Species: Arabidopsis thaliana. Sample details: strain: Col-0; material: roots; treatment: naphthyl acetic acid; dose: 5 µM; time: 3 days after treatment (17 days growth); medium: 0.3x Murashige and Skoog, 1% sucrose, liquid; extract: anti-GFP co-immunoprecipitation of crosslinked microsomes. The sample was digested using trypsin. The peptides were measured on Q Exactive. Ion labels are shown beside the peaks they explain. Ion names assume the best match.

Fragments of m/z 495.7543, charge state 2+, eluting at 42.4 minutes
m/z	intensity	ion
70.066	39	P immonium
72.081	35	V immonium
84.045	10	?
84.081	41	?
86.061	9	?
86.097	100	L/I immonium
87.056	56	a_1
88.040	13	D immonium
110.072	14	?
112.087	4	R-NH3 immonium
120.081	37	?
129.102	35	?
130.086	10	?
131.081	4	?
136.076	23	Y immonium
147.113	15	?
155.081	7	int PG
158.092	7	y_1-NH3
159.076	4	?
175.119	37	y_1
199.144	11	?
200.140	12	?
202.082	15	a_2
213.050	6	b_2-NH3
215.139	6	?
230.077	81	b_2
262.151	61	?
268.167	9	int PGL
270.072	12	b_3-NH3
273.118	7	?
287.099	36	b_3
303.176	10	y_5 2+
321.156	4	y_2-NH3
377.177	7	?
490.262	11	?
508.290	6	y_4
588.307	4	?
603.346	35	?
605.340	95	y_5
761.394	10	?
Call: NDGVPGLYR, very strong, 98%
Molecular formula: C43H67N13O14
Theoretical neutral mass: 989.4930 Da
Explained intensity: 63%
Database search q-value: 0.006
Order not shown by the fragments: N1-D2, G6-Y8